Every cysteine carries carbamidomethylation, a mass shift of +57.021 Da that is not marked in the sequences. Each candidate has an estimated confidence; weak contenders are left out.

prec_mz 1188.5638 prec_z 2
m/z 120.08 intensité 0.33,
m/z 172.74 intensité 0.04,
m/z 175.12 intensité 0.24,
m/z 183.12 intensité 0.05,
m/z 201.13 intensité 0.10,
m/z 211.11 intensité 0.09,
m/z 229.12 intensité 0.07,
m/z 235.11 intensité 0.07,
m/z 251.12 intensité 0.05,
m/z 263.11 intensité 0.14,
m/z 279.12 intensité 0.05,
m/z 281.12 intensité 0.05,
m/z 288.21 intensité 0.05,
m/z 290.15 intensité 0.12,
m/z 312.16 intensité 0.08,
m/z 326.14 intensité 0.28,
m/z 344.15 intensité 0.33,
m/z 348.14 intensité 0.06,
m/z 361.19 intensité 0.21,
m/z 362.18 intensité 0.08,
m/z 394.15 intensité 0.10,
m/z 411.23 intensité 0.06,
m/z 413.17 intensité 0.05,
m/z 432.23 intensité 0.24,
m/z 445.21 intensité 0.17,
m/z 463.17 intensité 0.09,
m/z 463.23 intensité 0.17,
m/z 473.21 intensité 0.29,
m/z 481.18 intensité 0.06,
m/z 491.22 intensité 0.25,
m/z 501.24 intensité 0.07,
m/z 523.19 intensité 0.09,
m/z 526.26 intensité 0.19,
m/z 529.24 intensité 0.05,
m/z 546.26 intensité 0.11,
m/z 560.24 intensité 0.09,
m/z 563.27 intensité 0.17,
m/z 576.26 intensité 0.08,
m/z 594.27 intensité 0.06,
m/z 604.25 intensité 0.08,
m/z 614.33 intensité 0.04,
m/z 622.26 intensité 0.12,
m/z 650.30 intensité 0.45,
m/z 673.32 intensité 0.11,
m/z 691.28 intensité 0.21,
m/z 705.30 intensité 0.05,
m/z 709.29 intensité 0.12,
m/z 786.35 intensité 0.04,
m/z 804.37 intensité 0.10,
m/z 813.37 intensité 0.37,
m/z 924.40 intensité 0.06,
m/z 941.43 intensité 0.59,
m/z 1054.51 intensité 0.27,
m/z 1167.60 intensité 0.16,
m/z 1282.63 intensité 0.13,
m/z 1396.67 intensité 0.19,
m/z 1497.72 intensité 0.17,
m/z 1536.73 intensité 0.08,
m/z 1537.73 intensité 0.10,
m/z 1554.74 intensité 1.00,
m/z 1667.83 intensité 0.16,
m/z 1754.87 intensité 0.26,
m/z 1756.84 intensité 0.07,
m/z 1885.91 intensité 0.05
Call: EVDFMSIGTNDLIQYSMAADR (99%)
PTMs: none | Theoretical neutral mass: 2375.0773 Da | Mass error: +15.0 ppm | Backbone bonds with an ion: 19 of 20
Labelled peaks: 1554.74 -> y_14; 941.43 -> y_8; 650.30 -> y_6; 813.37 -> y_7; 120.08 -> Imm-F; 344.15 -> b_3; 473.21 -> b_4-H2O; 326.14 -> b_3-H2O; 1054.51 -> y_9; 1754.87 -> y_16; 491.22 -> b_4; 175.12 -> y_1; 432.23 -> y_4; 691.28 -> b_6-H2O; 361.19 -> y_3; 1396.67 -> y_12; 1497.72 -> y_13; 463.23 -> a_4; 563.27 -> y_5; 1167.60 -> y_10; 1667.83 -> y_15; 263.11 -> int DF; 1282.63 -> y_11; 290.15 -> y_2; 622.26 -> b_5; 709.29 -> b_6; 1537.73 -> y_14-NH3; 804.37 -> b_7-H2O; 394.15 -> int DFM; 201.13 -> a_2; 211.11 -> b_2-H2O; 362.18 -> int VDF; 1536.73 -> y_14-H2O; 604.25 -> b_5-H2O; 235.11 -> int DF-CO; 229.12 -> b_2; 481.18 -> int DFMS; 924.40 -> y_8-NH3; 594.27 -> a_5; 279.12 -> int FM; 1885.91 -> y_17; 251.12 -> int FM-CO

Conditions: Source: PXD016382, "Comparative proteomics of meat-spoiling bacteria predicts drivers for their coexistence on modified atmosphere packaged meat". Conditions of this sample: material: bacterial cells; medium: meat simulation medium; time: exponential growth phase. Digestion of the proteins employed trypsin. Peptides were fragmented with HCD and the spectra were recorded on Q Exactive HF-X.